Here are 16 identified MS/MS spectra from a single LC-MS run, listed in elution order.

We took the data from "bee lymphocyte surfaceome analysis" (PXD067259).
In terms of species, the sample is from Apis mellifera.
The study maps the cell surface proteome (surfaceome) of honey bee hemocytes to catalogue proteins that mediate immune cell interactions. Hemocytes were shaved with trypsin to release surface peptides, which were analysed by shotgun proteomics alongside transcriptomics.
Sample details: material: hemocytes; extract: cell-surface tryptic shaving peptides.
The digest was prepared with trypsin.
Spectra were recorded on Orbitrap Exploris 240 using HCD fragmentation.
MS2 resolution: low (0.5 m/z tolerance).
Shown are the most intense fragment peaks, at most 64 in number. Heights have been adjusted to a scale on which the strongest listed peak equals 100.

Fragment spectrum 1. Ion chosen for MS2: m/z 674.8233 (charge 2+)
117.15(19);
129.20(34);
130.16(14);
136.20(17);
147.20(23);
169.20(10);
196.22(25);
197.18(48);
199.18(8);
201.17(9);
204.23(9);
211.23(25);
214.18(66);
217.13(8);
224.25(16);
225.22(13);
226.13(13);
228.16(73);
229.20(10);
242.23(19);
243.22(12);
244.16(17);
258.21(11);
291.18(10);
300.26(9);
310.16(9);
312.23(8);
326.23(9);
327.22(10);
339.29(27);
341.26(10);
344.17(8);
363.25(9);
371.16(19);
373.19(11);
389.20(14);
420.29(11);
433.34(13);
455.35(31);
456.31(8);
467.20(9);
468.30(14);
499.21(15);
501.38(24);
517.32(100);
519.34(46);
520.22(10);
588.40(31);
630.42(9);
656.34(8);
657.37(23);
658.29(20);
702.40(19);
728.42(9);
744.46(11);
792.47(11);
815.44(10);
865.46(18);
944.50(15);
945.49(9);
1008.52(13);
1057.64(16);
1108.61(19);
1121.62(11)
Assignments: 147.20 -> y1, 519.34 -> y4, 792.47 -> y7, 1008.52 -> y9, 1121.62 -> y10, 228.16 -> b2, 341.26 -> b3, 129.20 -> y1-H2O, 258.21 -> y2-NH3, 501.38 -> y4-H2O, 630.42 -> y5-H2O, 211.23 -> b2-NH3, 520.22 -> y4 isotope
Best hit: VQISESGEPM[+15.9949]QK, 90%
Modified residues: oxidation on M10 | Chemical formula: C55H93N15O22S | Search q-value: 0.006 | Order not fixed by the main ion series: V1-Q2, S4-E5, S6-E8, P9-Q11

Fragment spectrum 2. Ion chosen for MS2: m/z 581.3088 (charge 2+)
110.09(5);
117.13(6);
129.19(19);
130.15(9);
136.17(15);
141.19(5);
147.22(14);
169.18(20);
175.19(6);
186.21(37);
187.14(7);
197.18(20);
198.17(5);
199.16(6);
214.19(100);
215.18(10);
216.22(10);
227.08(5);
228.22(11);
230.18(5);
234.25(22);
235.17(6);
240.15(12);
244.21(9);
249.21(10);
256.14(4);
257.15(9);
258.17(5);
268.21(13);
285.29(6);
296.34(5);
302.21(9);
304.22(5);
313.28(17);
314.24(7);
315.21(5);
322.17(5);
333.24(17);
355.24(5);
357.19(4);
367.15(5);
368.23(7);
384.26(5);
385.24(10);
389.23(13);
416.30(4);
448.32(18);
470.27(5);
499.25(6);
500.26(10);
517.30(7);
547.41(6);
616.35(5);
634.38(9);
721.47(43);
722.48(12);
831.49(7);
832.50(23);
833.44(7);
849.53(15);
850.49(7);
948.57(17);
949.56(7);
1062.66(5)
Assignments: 147.22 -> y1, 234.25 -> y2, 333.24 -> y3, 448.32 -> y4, 547.41 -> y5, 634.38 -> y6, 721.47 -> y7, 849.53 -> y8, 948.57 -> y9, 1062.66 -> y10, 214.19 -> b2, 313.28 -> b3, 129.19 -> y1-H2O, 216.22 -> y2-H2O, 616.35 -> y6-H2O, 831.49 -> y8-H2O, 832.50 -> y8-NH3, 197.18 -> b2-NH3, 296.34 -> b3-NH3, 186.21 -> a2, 285.29 -> a3, 722.48 -> y7 isotope, 833.44 -> y8-NH3 isotope, 850.49 -> y8 isotope, 949.56 -> y9 isotope
Best hit: VNVQSSVDVSK, 99%
Modified residues: none | Chemical formula: C48H84N14O19 | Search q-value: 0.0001 | Order not fixed by the main ion series: none

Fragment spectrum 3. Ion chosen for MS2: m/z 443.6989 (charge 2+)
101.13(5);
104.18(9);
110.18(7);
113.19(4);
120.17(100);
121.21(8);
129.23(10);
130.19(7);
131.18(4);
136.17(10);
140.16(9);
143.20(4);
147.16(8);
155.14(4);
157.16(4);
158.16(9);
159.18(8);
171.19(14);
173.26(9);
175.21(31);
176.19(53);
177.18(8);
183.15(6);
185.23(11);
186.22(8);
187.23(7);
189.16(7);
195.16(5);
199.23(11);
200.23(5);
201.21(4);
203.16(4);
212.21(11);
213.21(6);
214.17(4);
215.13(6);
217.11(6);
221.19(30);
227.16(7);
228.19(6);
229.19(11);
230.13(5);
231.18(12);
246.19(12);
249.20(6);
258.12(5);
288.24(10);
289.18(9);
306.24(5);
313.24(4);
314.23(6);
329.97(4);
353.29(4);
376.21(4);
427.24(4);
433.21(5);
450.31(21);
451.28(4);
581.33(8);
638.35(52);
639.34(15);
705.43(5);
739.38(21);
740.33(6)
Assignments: 175.21 -> y1, 450.31 -> y4, 638.35 -> y6, 739.38 -> y7, 249.20 -> b2, 157.16 -> y1-H2O, 158.16 -> y1-NH3, 376.21 -> y3-NH3, 433.21 -> y4-NH3, 231.18 -> b2-H2O, 221.19 -> a2, 288.24 -> b3-H2O or y2-H2O, 581.33 -> y5 or b6, 104.18 -> immonium M, 451.28 -> y4 isotope, 639.34 -> y6 isotope, 740.33 -> y7 isotope
Best hit: FTGMGSMR, 99%
Modified residues: none | Chemical formula: C36H59N11O11S2 | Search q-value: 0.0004 | Order not fixed by the main ion series: G3-M4, G5-M7

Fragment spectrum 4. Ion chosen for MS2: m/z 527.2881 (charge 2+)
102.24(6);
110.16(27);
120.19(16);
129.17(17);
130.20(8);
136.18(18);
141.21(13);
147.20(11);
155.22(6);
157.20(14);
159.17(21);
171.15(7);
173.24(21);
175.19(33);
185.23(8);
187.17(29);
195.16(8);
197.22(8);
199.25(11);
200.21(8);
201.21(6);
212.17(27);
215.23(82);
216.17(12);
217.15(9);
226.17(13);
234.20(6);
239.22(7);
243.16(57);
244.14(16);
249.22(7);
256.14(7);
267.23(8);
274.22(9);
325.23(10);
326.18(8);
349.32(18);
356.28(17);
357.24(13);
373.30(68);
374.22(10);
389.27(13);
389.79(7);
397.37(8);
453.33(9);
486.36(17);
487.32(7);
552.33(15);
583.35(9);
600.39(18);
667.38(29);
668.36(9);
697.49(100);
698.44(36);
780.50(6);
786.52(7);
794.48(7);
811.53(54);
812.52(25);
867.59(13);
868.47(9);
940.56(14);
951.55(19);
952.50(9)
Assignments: 175.19 -> y1, 373.30 -> y3, 486.36 -> y4, 600.39 -> y5, 697.49 -> y6, 349.32 -> y6^2, 811.53 -> y7, 940.56 -> y8, 243.16 -> b2, 357.24 -> b3, 157.20 -> y1-H2O, 356.28 -> y3-NH3, 583.35 -> y5-NH3, 794.48 -> y7-NH3, 397.37 -> y7-H2O^2, 215.23 -> a2, 374.22 -> y3 isotope, 487.32 -> y4 isotope, 698.44 -> y6 isotope, 812.52 -> y7 isotope
Best hit: LENPNIPTR, 99%
Modified residues: none | Chemical formula: C45H76N14O15 | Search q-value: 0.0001 | Order not fixed by the main ion series: P7-T8

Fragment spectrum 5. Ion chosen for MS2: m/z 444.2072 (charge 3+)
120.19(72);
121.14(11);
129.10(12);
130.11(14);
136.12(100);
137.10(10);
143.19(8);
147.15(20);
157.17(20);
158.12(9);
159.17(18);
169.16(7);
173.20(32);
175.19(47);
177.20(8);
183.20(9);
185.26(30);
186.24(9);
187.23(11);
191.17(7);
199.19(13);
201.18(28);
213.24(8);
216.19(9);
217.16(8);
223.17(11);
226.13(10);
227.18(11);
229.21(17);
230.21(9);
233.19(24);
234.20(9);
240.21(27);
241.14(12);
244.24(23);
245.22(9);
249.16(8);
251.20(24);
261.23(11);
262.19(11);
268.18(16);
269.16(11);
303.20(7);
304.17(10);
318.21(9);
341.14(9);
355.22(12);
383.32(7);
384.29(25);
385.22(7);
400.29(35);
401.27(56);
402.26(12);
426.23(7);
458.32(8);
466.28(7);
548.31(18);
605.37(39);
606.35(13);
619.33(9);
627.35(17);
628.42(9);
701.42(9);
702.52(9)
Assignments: 175.19 -> y1, 304.17 -> y2, 401.27 -> y3, 548.31 -> y4, 605.37 -> y5, 303.20 -> y5^2, 251.20 -> b2, 466.28 -> b4, 157.17 -> y1-H2O, 384.29 -> y3-NH3, 233.19 -> b2-H2O, 223.17 -> a2, 120.19 -> immonium F, 136.12 -> immonium Y, 385.22 -> y3-NH3 isotope, 402.26 -> y3 isotope, 606.35 -> y5 isotope
Best hit: YSSQPYGFPER, 99%
Modified residues: none | Chemical formula: C61H83N15O19 | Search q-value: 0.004 | Order not fixed by the main ion series: Y1-S2, S3-Q4, P5-Y6

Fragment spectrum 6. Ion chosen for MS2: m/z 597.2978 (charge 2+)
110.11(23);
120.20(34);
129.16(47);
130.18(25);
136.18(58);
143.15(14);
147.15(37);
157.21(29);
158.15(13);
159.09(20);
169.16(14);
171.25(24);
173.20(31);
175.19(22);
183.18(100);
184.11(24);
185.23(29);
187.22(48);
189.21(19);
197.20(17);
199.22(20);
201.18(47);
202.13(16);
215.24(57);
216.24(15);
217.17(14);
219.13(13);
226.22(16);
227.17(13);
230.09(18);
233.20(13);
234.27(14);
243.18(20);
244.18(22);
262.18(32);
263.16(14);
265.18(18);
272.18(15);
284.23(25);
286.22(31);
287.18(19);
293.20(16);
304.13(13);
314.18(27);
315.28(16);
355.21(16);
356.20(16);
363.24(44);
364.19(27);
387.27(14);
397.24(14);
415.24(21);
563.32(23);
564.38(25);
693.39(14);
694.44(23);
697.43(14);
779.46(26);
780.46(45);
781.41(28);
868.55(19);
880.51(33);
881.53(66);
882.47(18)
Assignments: 147.15 -> y1, 262.18 -> y2, 363.24 -> y3, 563.32 -> y5, 779.46 -> y7, 880.51 -> y8, 201.18 -> b2, 314.18 -> b3, 415.24 -> b4, 129.16 -> y1-H2O, 244.18 -> y2-H2O, 183.18 -> b2-H2O, 397.24 -> b4-H2O, 173.20 -> a2, 286.22 -> a3, 387.27 -> a4
Best hit: [+42.0106]-SALTSESLTDK, 99%
Modified residues: acetylation on the N-terminus | Chemical formula: C49H84N12O22 | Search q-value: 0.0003 | Order not fixed by the main ion series: S1-A2, S5-E6, S7-L8

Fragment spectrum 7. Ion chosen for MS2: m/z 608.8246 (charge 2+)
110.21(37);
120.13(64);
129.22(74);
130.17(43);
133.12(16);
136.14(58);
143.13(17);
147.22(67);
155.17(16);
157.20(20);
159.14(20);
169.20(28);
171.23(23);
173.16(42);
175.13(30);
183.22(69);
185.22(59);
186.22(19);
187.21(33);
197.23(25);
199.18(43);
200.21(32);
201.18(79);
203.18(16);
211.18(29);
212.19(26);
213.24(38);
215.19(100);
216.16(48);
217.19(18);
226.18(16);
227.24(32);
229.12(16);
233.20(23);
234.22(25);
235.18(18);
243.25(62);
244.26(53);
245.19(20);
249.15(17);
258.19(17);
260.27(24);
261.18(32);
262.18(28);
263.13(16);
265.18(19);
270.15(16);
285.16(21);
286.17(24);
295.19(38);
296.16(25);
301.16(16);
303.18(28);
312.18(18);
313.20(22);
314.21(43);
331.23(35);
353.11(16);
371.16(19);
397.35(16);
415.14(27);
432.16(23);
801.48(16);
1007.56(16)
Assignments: 147.22 -> y1, 331.23 -> y3, 801.48 -> y7, 303.18 -> b3, 129.22 -> y1-H2O, 226.18 -> y2-H2O, 313.20 -> y3-H2O, 199.18 -> b2-NH3, 285.16 -> b3-H2O, 286.17 -> b3-NH3
Best hit: TNSLEEIVSPK, 99%
Modified residues: none | Chemical formula: C52H89N13O20 | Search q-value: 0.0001 | Order not fixed by the main ion series: T1-S3, E5-V8, S9-P10

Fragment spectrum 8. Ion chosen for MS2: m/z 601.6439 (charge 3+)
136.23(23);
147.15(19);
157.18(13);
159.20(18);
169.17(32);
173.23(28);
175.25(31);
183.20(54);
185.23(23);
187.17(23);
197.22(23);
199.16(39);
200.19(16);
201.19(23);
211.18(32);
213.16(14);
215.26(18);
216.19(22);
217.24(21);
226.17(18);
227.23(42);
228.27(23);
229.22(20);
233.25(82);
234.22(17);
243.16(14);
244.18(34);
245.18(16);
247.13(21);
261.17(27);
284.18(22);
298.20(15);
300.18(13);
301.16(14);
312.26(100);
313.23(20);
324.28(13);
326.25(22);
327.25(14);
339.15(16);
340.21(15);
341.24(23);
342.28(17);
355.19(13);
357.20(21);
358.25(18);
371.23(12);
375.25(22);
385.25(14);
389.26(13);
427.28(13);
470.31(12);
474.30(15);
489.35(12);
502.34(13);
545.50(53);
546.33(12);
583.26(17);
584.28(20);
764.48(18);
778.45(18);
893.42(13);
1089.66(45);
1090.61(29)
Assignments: 175.25 -> y1, 312.26 -> y2, 427.28 -> y3, 764.48 -> y6, 893.42 -> y7, 1089.66 -> y9, 545.50 -> y9^2, 261.17 -> b2, 375.25 -> b3, 233.25 -> a2, 1090.61 -> y9 isotope
Best hit: FLNEPLPVESHLDHR, 99%
Modified residues: none | Chemical formula: C81H123N23O24 | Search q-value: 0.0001 | Order not fixed by the main ion series: F1-L2, E4-L6, P7-V8, S10-L12

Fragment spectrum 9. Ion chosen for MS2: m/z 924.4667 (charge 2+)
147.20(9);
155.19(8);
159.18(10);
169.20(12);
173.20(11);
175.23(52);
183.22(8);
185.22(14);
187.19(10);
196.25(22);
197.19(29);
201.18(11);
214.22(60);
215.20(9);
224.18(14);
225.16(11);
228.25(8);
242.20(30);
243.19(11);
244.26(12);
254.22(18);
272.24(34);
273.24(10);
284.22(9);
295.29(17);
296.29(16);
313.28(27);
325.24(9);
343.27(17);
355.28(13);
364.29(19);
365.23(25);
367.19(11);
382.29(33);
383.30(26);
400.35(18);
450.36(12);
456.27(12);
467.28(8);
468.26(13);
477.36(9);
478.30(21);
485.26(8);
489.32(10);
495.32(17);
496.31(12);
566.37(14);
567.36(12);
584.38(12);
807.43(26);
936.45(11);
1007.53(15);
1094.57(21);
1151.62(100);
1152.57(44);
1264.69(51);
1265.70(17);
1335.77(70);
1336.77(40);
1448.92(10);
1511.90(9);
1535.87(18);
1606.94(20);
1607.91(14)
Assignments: 175.23 -> y1, 489.32 -> y4, 807.43 -> y7, 936.45 -> y8, 1007.53 -> y9, 1094.57 -> y10, 1151.62 -> y11, 1264.69 -> y12, 1335.77 -> y13, 1448.92 -> y14, 1535.87 -> y15, 1606.94 -> y16, 242.20 -> b2, 313.28 -> b3, 400.35 -> b4, 584.38 -> b6, 272.24 -> y2-H2O, 343.27 -> y3-H2O, 224.18 -> b2-H2O, 295.29 -> b3-H2O, 382.29 -> b4-H2O, 566.37 -> b6-H2O, 214.22 -> a2, 495.32 -> b5-H2O or y9-H2O^2, 1152.57 -> y11 isotope, 1265.70 -> y12 isotope, 1336.77 -> y13 isotope, 1607.91 -> y16 isotope
Best hit: QIASIAIGSAEGFNQADR, 99%
Modified residues: none | Chemical formula: C78H126N24O28 | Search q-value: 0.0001 | Order not fixed by the main ion series: Q1-I2, G12-N14, Q15-D17

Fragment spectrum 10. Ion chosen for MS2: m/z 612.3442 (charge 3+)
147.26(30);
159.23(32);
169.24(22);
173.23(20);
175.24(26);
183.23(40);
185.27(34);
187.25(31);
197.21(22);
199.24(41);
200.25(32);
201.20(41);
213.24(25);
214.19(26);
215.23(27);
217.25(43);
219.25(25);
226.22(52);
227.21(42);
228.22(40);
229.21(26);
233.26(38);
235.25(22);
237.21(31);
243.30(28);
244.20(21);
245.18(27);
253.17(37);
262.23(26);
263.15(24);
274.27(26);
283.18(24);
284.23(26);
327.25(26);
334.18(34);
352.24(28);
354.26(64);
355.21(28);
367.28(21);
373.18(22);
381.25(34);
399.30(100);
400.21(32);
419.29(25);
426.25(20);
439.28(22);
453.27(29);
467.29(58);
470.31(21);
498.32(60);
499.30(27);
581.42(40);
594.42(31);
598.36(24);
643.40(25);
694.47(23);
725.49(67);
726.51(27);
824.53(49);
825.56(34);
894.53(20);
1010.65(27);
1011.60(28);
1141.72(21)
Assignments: 147.26 -> y1, 262.23 -> y2, 399.30 -> y3, 498.32 -> y4, 725.49 -> y6, 824.53 -> y7, 1010.65 -> y9, 1141.72 -> y10, 419.29 -> y11^3, 453.27 -> b4, 581.42 -> b5, 694.47 -> b6, 1011.60 -> b9, 245.18 -> y2-NH3, 894.53 -> b8-H2O, 381.25 -> y10^3 or y3-H2O, 400.21 -> y3 isotope, 499.30 -> y4 isotope, 726.51 -> y6 isotope
Best hit: KVPQQIMSVVNIVHDK, 99%
Modified residues: none | Chemical formula: C81H139N23O23S | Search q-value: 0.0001 | Order not fixed by the main ion series: K1-Q4, S8-V9, N11-I12

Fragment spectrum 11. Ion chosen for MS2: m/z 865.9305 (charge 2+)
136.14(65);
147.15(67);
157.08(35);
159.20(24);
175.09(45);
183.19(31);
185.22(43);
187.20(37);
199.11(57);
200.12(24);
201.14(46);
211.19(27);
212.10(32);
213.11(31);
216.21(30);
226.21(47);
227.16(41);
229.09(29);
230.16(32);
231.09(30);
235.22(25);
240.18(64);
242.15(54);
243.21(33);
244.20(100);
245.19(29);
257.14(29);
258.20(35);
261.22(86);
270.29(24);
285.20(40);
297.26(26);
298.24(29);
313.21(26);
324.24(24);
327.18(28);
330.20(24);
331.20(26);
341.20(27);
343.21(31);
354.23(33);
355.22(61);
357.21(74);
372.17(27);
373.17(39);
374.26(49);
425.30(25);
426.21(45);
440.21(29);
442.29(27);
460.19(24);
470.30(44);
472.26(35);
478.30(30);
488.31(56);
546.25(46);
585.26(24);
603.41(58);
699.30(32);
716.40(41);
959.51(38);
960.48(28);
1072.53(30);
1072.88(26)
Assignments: 261.22 -> y2, 374.26 -> y3, 488.31 -> y4, 603.41 -> y5, 716.40 -> y6, 959.51 -> y8, 1072.53 -> y9, 175.09 -> b2, 546.25 -> b5, 470.30 -> y4-H2O, 585.26 -> y5-H2O, 157.08 -> b2-H2O, 147.15 -> y1 or a2, 960.48 -> y8 isotope
Best hit: SSQQDIINEIDNLNK, 99%
Modified residues: none | Chemical formula: C71H119N21O29 | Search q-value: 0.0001 | Order not fixed by the main ion series: Q3-D5, N8-E9, N14-K15

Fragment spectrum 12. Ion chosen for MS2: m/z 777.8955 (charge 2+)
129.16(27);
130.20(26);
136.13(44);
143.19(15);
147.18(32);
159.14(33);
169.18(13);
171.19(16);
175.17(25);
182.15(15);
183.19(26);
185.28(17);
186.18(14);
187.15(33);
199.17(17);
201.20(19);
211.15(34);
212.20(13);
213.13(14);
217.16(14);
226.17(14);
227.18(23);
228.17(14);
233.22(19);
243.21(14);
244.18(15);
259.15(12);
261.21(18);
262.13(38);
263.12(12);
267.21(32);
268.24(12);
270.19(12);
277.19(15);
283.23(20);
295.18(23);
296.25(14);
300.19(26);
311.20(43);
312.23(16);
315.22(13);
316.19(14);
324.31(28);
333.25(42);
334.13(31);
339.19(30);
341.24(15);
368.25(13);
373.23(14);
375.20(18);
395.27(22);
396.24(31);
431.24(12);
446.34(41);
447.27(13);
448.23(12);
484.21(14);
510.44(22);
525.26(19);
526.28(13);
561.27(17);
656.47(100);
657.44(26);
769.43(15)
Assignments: 147.18 -> y1, 262.13 -> y2, 333.25 -> y3, 446.34 -> y4, 656.47 -> y6, 169.18 -> b2, 226.17 -> b3, 339.19 -> b4, 396.24 -> b5, 525.26 -> b6, 129.16 -> y1-H2O, 244.18 -> y2-H2O, 315.22 -> y3-H2O, 316.19 -> y3-NH3, 311.20 -> a4, 368.25 -> a5, 447.27 -> y4 isotope, 657.44 -> y6 isotope
Best hit: [-17.0265]-QGGLGEM[+15.9949]NIPLLADK, 99%
Modified residues: cyclisation to pyroglutamate on the N-terminus and oxidation on M7 | Chemical formula: C67H111N17O23S | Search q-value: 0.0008 | Order not fixed by the main ion series: Q1-G2, M7-I9, P10-L11

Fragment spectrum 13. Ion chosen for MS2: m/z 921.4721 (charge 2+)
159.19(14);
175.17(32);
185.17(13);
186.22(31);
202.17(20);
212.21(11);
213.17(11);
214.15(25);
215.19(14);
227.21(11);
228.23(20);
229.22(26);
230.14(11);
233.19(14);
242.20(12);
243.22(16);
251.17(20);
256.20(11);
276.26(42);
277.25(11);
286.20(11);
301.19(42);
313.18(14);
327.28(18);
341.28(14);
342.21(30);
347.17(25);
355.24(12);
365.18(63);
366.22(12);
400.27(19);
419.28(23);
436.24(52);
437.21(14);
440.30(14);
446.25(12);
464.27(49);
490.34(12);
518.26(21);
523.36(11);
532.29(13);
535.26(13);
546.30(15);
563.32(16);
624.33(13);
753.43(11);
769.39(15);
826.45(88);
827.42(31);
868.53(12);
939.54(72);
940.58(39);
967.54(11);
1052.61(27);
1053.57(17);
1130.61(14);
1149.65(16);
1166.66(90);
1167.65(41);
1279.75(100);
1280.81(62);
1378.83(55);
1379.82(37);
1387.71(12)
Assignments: 175.17 -> y1, 276.26 -> y2, 769.39 -> y6, 826.45 -> y7, 939.54 -> y8, 1052.61 -> y9, 1166.66 -> y10, 1279.75 -> y11, 1378.83 -> y12, 251.17 -> b2, 365.18 -> b3, 464.27 -> b4, 563.32 -> b5, 1149.65 -> y10-NH3, 233.19 -> b2-H2O, 347.17 -> b3-H2O, 446.25 -> b4-H2O, 546.30 -> b5-NH3, 436.24 -> a4, 535.26 -> a5, 366.22 -> b3 isotope, 827.42 -> y7 isotope, 940.58 -> y8 isotope, 1053.57 -> y9 isotope, 1167.65 -> y10 isotope, 1280.81 -> y11 isotope, 1379.82 -> y12 isotope
Best hit: YSNVVINLIGSNYETR, 99%
Modified residues: none | Chemical formula: C81H128N22O27 | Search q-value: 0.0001 | Order not fixed by the main ion series: Y1-S2, S11-E14

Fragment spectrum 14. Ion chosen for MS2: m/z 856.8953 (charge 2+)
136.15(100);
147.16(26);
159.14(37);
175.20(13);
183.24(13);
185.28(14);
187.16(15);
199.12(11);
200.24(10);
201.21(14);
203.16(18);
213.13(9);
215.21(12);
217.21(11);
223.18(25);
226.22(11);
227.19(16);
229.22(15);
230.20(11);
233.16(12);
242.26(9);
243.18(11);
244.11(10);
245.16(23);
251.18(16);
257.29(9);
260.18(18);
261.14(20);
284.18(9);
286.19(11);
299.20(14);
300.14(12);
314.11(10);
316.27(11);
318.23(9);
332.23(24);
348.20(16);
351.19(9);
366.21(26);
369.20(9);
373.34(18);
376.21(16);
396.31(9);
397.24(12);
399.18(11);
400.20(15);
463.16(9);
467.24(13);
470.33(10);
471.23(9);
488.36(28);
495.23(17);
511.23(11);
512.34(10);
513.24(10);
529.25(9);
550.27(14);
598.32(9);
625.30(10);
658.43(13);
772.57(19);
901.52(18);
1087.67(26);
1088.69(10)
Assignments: 147.16 -> y1, 260.18 -> y2, 373.34 -> y3, 488.36 -> y4, 658.43 -> y6, 772.57 -> y7, 901.52 -> y8, 1087.67 -> y9, 251.18 -> b2, 366.21 -> b3, 495.23 -> b4, 242.26 -> y2-H2O, 243.18 -> y2-NH3, 470.33 -> y4-H2O, 233.16 -> b2-H2O, 348.20 -> b3-H2O, 223.18 -> a2, 467.24 -> a4, 598.32 -> a5, 159.14 -> immonium W, 1088.69 -> y9 isotope
Best hit: YSDEMWENGIDLIK, 99%
Modified residues: none | Chemical formula: C76H113N17O26S | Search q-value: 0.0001 | Order not fixed by the main ion series: Y1-S2, G9-I10

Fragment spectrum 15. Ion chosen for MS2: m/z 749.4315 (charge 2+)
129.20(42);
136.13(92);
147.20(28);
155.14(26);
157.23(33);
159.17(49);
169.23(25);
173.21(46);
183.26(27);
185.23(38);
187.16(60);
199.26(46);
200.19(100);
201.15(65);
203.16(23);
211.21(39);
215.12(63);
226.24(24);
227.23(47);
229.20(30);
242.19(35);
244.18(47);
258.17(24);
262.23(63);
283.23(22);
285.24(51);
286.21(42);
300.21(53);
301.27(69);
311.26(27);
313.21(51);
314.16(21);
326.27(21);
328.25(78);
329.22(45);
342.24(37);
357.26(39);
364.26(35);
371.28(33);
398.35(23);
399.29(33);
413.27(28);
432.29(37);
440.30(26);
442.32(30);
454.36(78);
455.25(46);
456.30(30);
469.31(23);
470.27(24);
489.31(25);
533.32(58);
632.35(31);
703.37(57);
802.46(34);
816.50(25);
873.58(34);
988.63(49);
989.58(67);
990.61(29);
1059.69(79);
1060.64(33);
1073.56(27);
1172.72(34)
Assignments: 147.20 -> y1, 357.26 -> y3, 454.36 -> y4, 470.27 -> y8^2, 364.26 -> b3, 802.46 -> b7, 129.20 -> y1-H2O, 242.19 -> y2-H2O, 183.26 -> b2-H2O, 173.21 -> a2, 136.13 -> immonium Y
Best hit: SIYVPEIEIPPIK, 90%
Modified residues: none | Chemical formula: C72H116N14O20 | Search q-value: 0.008 | Order not fixed by the main ion series: S1-Y3, V4-P5, E6-I7, E8-I9, P11-I12

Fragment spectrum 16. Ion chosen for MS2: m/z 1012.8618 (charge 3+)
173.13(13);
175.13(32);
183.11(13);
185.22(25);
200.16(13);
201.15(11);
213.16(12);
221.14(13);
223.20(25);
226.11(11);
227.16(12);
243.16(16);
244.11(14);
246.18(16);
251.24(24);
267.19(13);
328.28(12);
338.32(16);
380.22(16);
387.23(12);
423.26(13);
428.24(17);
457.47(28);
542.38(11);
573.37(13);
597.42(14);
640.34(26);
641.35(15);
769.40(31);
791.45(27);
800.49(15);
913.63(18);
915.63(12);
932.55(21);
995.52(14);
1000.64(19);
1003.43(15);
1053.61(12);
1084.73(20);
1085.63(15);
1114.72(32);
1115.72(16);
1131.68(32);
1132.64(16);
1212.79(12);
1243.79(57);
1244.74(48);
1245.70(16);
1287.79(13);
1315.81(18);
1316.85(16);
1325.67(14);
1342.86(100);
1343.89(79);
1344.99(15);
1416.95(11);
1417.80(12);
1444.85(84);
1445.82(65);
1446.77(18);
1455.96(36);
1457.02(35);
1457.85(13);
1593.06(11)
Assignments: 175.13 -> y1, 387.23 -> y3, 573.37 -> y5, 800.49 -> y7, 913.63 -> y8, 457.47 -> y8^2, 1000.64 -> y9, 1114.72 -> y10, 1243.79 -> y11, 1342.86 -> y12, 1455.96 -> y13, 1593.06 -> y14, 428.24 -> b4, 640.34 -> b6, 769.40 -> b7, 932.55 -> b8, 1131.68 -> b10, 1315.81 -> b12, 1444.85 -> b13, 791.45 -> b14^2, 1325.67 -> b24^2, 1287.79 -> a12, 1115.72 -> y10 isotope, 1132.64 -> b10 isotope, 1316.85 -> b12 isotope, 1343.89 -> y12 isotope, 1445.82 -> b13 isotope, 1457.02 -> y13 isotope
Best hit: RLGTPDEYAQLAEHIVENSLLNGEVIR, 99%
Modified residues: none | Chemical formula: C132H214N38O44 | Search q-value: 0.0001 | Order not fixed by the main ion series: R1-T4, P5-D6, A9-Q10, L11-A12, L21-N22, G23-E24, V25-I26